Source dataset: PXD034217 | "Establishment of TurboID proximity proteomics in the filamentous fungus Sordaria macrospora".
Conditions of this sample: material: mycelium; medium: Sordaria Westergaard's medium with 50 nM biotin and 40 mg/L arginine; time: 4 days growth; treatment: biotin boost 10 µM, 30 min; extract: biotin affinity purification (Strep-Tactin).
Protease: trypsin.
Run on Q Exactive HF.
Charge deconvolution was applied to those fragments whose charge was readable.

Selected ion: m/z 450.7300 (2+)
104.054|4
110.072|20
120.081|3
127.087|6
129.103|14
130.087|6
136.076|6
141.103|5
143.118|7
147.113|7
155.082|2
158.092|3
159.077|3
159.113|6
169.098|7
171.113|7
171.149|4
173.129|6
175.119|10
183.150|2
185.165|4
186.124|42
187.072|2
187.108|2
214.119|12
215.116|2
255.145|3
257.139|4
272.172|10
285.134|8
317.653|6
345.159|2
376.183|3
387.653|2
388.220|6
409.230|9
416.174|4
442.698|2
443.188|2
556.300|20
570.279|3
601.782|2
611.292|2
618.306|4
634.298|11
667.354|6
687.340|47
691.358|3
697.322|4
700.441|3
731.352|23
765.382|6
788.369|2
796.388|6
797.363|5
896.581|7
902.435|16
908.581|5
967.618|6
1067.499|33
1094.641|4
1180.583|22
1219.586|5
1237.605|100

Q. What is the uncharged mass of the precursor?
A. 899.445 Da, obtained as 2 × (m/z − 1.00728).

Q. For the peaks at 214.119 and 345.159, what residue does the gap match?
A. Subtraction gives 131.040, which matches the residue mass of methionine (M) (131.040).

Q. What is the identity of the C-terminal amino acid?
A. Arginine, R.

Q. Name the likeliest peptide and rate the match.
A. NVMFHPR
Certainty: confident

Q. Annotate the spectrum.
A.
687.340 → y5
186.124 → a2
110.072 → imm H
556.300 → y4
214.119 → b2
272.172 → y2
175.119 → y1
409.230 → y3
104.054 → imm M
416.174 → internal-MFH
120.081 → imm F
255.145 → y2-17
158.092 → y1-17
345.159 → b3

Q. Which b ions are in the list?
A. b2 and b3.

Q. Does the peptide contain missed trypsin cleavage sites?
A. Missed cleavages: none.

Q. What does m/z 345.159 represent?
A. At m/z 345.159: b3, corresponding to the first 3 residues (NVM), charge 1+.